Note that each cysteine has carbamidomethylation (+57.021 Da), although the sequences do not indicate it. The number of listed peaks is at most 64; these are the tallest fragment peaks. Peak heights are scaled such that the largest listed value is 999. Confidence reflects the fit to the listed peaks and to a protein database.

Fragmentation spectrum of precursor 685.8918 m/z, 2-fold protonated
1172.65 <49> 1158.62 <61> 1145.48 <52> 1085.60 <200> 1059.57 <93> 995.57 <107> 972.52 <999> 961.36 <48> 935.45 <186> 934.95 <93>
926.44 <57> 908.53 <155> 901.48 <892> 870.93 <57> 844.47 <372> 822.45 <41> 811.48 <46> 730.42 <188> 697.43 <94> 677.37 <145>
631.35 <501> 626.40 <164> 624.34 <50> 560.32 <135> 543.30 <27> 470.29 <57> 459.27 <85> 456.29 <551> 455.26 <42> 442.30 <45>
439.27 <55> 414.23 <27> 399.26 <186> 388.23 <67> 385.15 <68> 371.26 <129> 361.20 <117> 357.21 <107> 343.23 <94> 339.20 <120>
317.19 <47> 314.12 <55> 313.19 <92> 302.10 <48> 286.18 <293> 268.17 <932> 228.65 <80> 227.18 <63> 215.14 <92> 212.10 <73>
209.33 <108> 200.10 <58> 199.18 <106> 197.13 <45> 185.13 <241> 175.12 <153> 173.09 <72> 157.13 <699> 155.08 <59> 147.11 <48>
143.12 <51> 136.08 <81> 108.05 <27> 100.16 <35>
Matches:
1. ATLIAGNVATAAAAR, 0.99
Modifications: none; Chemical formula: C58H103N19O19; Calculated mass: 1369.7678 Da; Bond coverage: 12 of 14; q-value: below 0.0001; Protein's organism: Liquorilactobacillus hordei; Precursor neutral mass: 1369.769 Da; Residues whose order the peaks leave open: A1-T2
Fragment assignments: 155.08 [b(2)-H2O] | 173.09 [b(2)] | 175.12 [y(1)] | 197.13 [int(TL-H2O)] | 199.18 [int(LI-CO)] | 215.14 [int(TL)] | 227.18 [int(LI)] | 268.17 [b(3)-H2O] | 286.18 [b(3)] | 317.19 [y(3)] | 371.26 [a(4)] | 388.23 [y(4)] | 399.26 [b(4)] | 442.30 [a(5)] | 459.27 [y(5)] | 470.29 [b(5)] | 543.30 [y(12)²⁺] | 560.32 [y(6)] | 624.34 [b(7)-NH3] | 631.35 [y(7)] | 677.37 [p-NH3²⁺] | 730.42 [y(8)] | 811.48 [b(9)] | 844.47 [y(9)] | 901.48 [y(10)] | 972.52 [y(11)] | 1085.60 [y(12)]
Apparently also in the isolation window: AIEDNQSHYSPNAGIPALR [z=3] - 185.13 [b(2)] | 456.29 [y(4)] | 626.40 [y(6)] | 697.43 [y(7)] | 908.53 [y(9)] | 1145.48 [b(10)] | 1158.62 [y(11)]

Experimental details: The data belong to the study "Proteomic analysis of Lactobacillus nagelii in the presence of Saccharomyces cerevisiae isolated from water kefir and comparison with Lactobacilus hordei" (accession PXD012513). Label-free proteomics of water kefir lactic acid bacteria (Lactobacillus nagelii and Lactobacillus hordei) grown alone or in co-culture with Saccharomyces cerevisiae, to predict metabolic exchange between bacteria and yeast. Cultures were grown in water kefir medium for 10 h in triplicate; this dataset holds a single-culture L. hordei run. Sample details: organism: Liquorilactobacillus hordei; strain: TMW 1.1822; material: whole culture cells; treatment: none (single culture); time: 10 hour; medium: water kefir medium. The proteins had been digested by trypsin. Peptides were fragmented with HCD and the spectra were recorded on Q Exactive HF.